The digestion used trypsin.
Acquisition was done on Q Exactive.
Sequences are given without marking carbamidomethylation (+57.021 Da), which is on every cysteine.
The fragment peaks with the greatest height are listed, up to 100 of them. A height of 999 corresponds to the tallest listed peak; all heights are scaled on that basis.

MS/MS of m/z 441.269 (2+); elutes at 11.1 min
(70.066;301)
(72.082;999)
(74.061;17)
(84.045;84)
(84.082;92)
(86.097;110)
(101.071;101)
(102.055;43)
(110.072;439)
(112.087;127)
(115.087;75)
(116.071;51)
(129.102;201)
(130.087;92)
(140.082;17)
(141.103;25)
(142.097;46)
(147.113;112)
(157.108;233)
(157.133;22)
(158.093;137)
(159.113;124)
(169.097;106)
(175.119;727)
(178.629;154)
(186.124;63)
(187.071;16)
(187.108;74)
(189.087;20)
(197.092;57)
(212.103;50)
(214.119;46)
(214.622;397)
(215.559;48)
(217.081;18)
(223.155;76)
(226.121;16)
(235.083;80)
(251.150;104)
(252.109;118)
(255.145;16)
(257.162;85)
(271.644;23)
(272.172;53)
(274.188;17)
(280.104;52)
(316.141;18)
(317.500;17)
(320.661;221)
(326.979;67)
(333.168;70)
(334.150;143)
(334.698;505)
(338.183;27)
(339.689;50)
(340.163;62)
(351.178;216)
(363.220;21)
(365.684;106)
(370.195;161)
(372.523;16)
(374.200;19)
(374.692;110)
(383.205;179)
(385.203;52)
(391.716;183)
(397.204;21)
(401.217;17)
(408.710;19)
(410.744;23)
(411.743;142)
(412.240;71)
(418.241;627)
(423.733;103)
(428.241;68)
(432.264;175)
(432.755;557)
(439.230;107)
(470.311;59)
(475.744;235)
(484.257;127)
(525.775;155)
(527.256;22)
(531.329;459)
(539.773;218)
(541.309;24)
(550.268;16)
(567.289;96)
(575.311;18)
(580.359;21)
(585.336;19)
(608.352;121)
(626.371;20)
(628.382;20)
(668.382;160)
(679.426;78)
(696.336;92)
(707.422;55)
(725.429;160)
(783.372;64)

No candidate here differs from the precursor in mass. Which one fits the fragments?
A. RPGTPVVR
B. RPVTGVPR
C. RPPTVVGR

Option: A; peptide: RPGTPVVR. Match counts for b and y ions: 9 for A, 6 for B and 6 for C.

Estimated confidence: almost certain, 99%
Peak annotations: 72.082 (immonium V), 175.119 (y1), 432.755 (p-NH3^2), 70.066 (immonium P), 157.108 (y1-H2O), 432.264 (p-H2O^2), 725.429 (y7), 158.093 (y1-NH3), 112.087 (immonium R-NH3), 608.352 (b6), 257.162 (y2-NH3), 679.426 (a7), 470.311 (y4), 707.422 (b7), 363.220 (y7^2), 580.359 (a6), 628.382 (y6), 274.188 (y2), 74.061 (immonium T), 255.145 (b5^2)
Likely co-fragmented peptide: VNHLGSVR, charge 2, m/z 441.25; its peaks: 214.119 (b2), 351.178 (b3), 418.241 (y4), 531.329 (y5), 668.382 (y6)